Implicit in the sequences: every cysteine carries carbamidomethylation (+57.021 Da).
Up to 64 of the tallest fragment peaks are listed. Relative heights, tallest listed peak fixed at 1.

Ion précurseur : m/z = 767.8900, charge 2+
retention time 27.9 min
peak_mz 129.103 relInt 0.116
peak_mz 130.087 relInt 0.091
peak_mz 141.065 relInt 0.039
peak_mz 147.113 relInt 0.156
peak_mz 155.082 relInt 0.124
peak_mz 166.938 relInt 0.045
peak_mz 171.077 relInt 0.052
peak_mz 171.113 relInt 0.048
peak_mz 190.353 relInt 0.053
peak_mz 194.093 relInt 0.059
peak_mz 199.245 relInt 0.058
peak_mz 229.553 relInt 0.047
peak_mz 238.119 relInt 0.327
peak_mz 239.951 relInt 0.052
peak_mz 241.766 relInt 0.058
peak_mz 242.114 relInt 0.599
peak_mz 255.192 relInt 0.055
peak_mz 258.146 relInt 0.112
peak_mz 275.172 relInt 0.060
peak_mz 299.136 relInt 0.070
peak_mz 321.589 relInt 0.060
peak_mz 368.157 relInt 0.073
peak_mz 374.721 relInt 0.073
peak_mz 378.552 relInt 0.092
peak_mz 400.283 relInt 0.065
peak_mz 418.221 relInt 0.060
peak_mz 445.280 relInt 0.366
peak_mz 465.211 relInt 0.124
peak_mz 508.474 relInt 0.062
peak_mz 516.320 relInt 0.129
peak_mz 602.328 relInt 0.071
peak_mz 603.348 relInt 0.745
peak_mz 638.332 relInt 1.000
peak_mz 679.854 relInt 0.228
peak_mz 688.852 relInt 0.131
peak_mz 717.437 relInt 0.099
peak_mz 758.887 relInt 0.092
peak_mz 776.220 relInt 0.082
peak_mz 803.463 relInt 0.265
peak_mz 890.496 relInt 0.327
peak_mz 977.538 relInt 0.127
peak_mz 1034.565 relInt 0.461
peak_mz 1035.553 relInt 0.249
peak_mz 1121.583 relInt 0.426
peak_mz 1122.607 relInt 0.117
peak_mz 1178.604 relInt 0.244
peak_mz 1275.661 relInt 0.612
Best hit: ASTPGSGSSSISAGLQK (99%)
Elemental formula: C62H107N19O26 | Error: +1.3 ppm | Intensity explained: 71% | Protein match: Disabled homolog 2-interacting protein (DAB2IP, Q5VWQ8)
Assigned peaks: y1 +K 147.113, y2 +Q 275.172, y4 +GL 445.280, y5 +A 516.320, y6 +S 603.348, y8 +SI 803.463, y9 +S 890.496, y10 +S 977.538, y12 +SG 1121.583, y13 +G 1178.604, y14 +P 1275.661, y14^2+ 638.332, y15^2+ +T 688.852, y1-H2O 129.103, y1-NH3 130.087, y2-NH3 258.146, y15-H2O^2+ 679.854, b2-H2O 141.065, b3-H2O 242.114, p-H2O^2+ 758.887, PG internal 155.082, GL internal 171.113, PGSG internal 299.136

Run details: The sample originates from Homo sapiens. Peptides were fragmented with HCD.